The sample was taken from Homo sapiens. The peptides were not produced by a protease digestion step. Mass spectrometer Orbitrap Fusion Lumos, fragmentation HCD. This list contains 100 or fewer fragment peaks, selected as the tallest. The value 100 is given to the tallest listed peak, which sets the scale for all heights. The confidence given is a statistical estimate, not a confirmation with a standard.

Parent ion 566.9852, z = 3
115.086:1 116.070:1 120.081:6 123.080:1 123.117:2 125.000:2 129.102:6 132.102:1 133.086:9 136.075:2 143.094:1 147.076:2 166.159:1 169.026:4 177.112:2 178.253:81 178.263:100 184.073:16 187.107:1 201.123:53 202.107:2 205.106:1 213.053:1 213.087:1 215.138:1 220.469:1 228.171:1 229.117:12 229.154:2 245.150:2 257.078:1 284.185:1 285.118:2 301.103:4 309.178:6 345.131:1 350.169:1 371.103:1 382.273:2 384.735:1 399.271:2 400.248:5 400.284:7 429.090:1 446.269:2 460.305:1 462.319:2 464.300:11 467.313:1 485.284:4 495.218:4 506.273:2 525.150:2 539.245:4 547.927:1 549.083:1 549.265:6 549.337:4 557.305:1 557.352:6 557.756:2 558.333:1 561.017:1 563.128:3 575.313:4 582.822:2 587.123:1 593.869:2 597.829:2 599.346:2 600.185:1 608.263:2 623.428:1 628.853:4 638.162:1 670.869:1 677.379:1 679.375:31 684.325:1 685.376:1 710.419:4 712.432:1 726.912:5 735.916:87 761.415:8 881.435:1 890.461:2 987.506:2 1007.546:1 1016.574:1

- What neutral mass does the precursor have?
  1697.934 Da, found by subtracting 1.00728 from the m/z and multiplying the difference by 3.

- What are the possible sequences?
  DILTRLPESVERLTG 99%

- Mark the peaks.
  a2 = 201.123, b2 = 229.117, y4 = 446.269, y5-H2O = 557.305, y5 = 575.313, b5 = 599.346, y11 2+ = 628.853, y12-NH3 2+ = 670.869, y12 2+ = 679.375, b6 = 712.432, y13-H2O 2+ = 726.912, y13 2+ = 735.916, y7 = 761.415, y8 = 890.461, y9 = 987.506, b9-H2O = 1007.546

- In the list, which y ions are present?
  y4, y5, y7, y8, y9, y11, y12 and y13.

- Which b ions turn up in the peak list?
  b2, b5 and b6.